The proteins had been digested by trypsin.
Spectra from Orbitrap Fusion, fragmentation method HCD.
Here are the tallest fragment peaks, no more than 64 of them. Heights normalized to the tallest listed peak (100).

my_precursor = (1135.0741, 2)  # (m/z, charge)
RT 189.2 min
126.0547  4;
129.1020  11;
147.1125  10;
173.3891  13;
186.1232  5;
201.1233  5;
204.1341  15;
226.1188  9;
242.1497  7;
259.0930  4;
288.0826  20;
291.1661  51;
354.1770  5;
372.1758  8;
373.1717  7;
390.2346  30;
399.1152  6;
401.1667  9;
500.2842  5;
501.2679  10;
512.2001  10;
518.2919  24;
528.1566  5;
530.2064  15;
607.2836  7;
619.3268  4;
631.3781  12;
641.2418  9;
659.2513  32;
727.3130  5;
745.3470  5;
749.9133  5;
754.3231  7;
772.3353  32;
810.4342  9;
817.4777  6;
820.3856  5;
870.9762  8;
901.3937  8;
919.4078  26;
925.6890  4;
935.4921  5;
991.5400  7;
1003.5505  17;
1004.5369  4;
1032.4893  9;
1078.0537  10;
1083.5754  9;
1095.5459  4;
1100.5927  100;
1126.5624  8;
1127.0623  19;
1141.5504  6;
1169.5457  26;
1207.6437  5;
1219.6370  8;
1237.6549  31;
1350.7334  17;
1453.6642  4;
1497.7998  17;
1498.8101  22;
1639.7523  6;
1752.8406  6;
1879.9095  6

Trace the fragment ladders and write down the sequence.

The precursor sits at m/z 1135.0741 with charge 2+, so the neutral mass is 2268.134 Da.

y series (read from the C-terminus; start 19.018, water plus a proton):
y1 147.1125: +128.0947 = K
y2 204.1341: +57.0216 = G
y3 291.1661: +87.0320 = S
y4 390.2346: +99.0685 = V
y5 518.2919: +128.0573 = Q
y6 631.3781: +113.0862 = L/I
y8 817.4777: +186.0996 = tentatively S + V, order unknown
y 1003.5505: +186.0728 = tentatively W, or A + D, or E + G, order unknown
y 1100.5927: +97.0422 = P
y 1237.6549: +137.0622 = H
y 1350.7334: +113.0785 = L/I
y 1497.7998: +147.0664 = F
Mass difference, last y ion to MH+: 771.34 = a gap, not read here

b series read N-terminus first; origin at a proton (1.007):
b 288.0826: +287.0753 = a gap, not read here
b 401.1667: +113.0841 = L/I
b 530.2064: +129.0397 = E
b 659.2513: +129.0449 = E
b 772.3353: +113.0840 = L/I
b 919.4078: +147.0725 = F
b 1032.4893: +113.0815 = L/I
b 1169.5457: +137.0564 = H
b 1879.9095: +710.3638 = a gap, not read here

Reading, N- to C-terminus: <gap 287.0753>LEELFLHP<gap 186.0728><gap 186.0996>LQVSGK (unresolved stretches are given as masses). Any L could be I.

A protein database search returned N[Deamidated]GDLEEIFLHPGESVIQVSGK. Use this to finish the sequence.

N[Deamidated]GD weighs 287.075, for the gap of 287.0753.
GE weighs 186.064, for the gap of 186.0728.
SV weighs 186.100, for the gap of 186.0996.
The whole peptide comes to 2268.127 Da, against 2268.134 measured.

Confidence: 0.98
Ions assigned:
mz,ion
147.1125,y1
204.1341,y2
291.1661,y3
390.2346,y4
518.2919,y5
631.3781,y6
817.4777,y8
1003.5505,y10
1100.5927,y11
1237.6549,y12
619.3268,y12^2
1350.7334,y13
1497.7998,y14
991.5400,y18^2
288.0826,b3
401.1667,b4
530.2064,b5
659.2513,b6
772.3353,b7
919.4078,b8
1032.4893,b9
1169.5457,b10
1879.9095,b17
129.1020,y1-18
186.1232,y2-18
500.2842,y5-18
501.2679,y5-17
1083.5754,y11-17
1219.6370,y12-18
512.2001,b5-18
641.2418,b6-18
754.3231,b7-18
901.3937,b8-18
373.1717,a4
1141.5504,a10
1126.5624,precursor-17^2
242.1497,internal IQ
259.0930,internal EE
372.1758,internal LEE
1127.0623,precursor-17^2 13C
1498.8101,y14 13C